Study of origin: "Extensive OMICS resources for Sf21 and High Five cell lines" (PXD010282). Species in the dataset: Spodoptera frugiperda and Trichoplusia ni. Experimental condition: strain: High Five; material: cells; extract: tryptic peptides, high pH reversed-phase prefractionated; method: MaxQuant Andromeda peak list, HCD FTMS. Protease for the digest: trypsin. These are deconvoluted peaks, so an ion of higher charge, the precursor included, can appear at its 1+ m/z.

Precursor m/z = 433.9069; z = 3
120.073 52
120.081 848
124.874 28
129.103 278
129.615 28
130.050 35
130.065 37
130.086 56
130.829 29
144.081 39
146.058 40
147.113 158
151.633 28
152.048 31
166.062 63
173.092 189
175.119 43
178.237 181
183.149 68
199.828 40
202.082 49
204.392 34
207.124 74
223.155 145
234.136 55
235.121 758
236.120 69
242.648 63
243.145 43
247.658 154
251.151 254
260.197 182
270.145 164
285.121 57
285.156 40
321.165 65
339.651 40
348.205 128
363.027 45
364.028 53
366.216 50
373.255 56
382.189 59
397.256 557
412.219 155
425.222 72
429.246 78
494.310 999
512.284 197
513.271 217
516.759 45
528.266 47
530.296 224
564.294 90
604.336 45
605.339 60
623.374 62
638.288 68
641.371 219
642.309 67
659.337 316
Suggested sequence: KVSNTEFPHIK (confidence 99%)
Mods: none | Calculated mass: 1298.6983 Da | Share of listed intensity explained: 72% | Bond coverage: 7 of 10 | From protein: Protein-lysine N-methyltransferase LOC113508940 (LOC113508940, A0A7E5X5C5) | Species: Trichoplusia ni | Observed mass: 1298.699 Da
Peak assignments:
120.073 52 ?
120.081 848 imm. F
124.874 28 ?
129.103 278 y1-H2O+
129.615 28 ?
130.050 35 ?
130.065 37 ?
130.086 56 y1-NH3+
130.829 29 ?
144.081 39 ?
146.058 40 ?
147.113 158 y1+
151.633 28 ?
152.048 31 ?
166.062 63 ?
173.092 189 ?
175.119 43 ?
178.237 181 ?
183.149 68 ?
199.828 40 ?
202.082 49 SN internal
204.392 34 ?
207.124 74 PH-CO internal
223.155 145 HI-CO internal
234.136 55 ?
235.121 758 PH internal
236.120 69 ?
242.648 63 ?
243.145 43 ?
247.658 154 y4++
251.151 254 HI internal
260.197 182 y2+
270.145 164 ?
285.121 57 ?
285.156 40 ?
321.165 65 b6-H2O++
339.651 40 ?
348.205 128 PHI internal
363.027 45 ?
364.028 53 ?
366.216 50 ?
373.255 56 ?
382.189 59 FPH internal
397.256 557 y3+
412.219 155 b4-NH3+
425.222 72 ?
429.246 78 b4+
494.310 999 y4+
512.284 197 b5-H2O+
513.271 217 b5-NH3+
516.759 45 ?
528.266 47 y9-NH3++
530.296 224 b5+
564.294 90 ?
604.336 45 ?
605.339 60 ?
623.374 62 ?
638.288 68 ?
641.371 219 ?
642.309 67 b6-NH3+
659.337 316 b6+